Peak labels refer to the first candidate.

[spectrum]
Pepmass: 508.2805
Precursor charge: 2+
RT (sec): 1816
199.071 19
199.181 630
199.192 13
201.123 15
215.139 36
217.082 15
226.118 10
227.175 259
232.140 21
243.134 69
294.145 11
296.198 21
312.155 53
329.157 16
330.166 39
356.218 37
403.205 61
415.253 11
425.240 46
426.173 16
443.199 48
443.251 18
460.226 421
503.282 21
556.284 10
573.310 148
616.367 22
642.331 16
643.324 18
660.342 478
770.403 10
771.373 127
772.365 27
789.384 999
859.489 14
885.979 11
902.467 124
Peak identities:
789.384	y8+
199.181	a2+
660.342	y7+
460.226	y5+
227.175	b2+
573.310	y6+
771.373	y8-H2O+
902.467	y9+
243.134	internal IE
403.205	y4+
312.155	internal IES-H2O
443.199	y5-NH3+
425.240	b4-H2O+
330.166	internal IES
356.218	b3+
215.139	internal IE-CO
772.365	y8-NH3+
232.140	y2+
199.071	internal ES-H2O
443.251	b4+
329.157	y3-NH3+
642.331	y7-H2O+
217.082	internal ES
201.123	internal SL
415.253	a4+
556.284	y6-NH3+
Call: IIESLGGNGR, 99%
PTMs: none; Monoisotopic mass: 1014.5458 Da; Bond coverage: 7 of 9; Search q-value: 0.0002; Species: Chlorobaculum tepidum; Neutral mass: 1014.546 Da

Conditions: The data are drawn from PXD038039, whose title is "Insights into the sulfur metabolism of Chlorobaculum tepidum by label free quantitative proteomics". In terms of species, the sample is from Chlorobaculum tepidum TLS. Experimental condition: material: extracellular sulfur globules; time: 20 hours post incubation. Digested with trypsin. Dissociation method: HCD.